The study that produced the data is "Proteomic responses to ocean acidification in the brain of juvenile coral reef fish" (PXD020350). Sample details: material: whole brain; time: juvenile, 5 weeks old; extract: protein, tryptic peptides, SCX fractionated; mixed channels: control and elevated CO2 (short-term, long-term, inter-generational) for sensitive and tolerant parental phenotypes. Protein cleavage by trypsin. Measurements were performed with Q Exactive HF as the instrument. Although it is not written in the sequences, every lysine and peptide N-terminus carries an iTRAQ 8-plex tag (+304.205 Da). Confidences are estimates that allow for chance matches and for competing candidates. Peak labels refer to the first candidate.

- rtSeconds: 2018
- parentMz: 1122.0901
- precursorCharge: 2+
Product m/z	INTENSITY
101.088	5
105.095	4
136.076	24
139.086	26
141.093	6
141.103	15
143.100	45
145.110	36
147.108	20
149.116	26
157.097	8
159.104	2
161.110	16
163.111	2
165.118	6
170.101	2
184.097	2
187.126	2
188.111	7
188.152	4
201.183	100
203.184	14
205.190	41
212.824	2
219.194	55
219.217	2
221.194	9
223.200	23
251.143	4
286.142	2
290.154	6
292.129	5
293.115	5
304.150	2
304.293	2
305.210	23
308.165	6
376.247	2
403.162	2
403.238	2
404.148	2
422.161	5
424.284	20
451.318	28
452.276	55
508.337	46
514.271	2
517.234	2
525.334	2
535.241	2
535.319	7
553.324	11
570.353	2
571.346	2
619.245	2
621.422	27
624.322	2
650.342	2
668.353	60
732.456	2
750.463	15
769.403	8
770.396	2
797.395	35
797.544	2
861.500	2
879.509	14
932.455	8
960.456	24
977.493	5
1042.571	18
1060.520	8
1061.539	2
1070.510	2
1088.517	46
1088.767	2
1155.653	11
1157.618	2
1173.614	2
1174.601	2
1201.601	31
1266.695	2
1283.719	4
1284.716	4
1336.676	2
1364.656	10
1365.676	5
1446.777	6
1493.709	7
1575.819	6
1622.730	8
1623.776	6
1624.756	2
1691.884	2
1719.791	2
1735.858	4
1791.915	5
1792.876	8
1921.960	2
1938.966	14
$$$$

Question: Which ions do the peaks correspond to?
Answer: b3 (668.353) | b1 (452.276) | y2 (508.337) | b6 (1088.517) | b4 (797.395) | b7 (1201.601) | y1 (451.318) | y3 (621.422) | imm. Y (136.076) | b5 (960.456) | whole tag (305.210) | a1 (424.284) | y6 (1042.571) | y4 (750.463) | y5 (879.509) | y7 (1155.653) | b2 (553.324) | b8 (1364.656) | a6 (1060.520) | b12 (1792.876) | a4 (769.403) | b10 (1622.730) | b2-H2O (535.319) | b9 (1493.709) | y9 (1446.777) | y10 (1575.819) | int. EY (293.115) | int. YQ (292.129) | y12 (1791.915) | y8 M+1 (1284.716) | y8 (1283.719) | b6-H2O (1070.510) | y5-H2O (861.500) | b3-H2O (650.342) | a2 (525.334) | a7 (1173.614) | a8 (1336.676) | y4-H2O (732.456) | int. LYEE (535.241) | y8-NH3 (1266.695)

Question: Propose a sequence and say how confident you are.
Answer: FTDEYQLYEELGK - confident, 99%

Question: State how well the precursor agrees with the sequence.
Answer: Calc. m/z 1122.0882, error +1.7 ppm.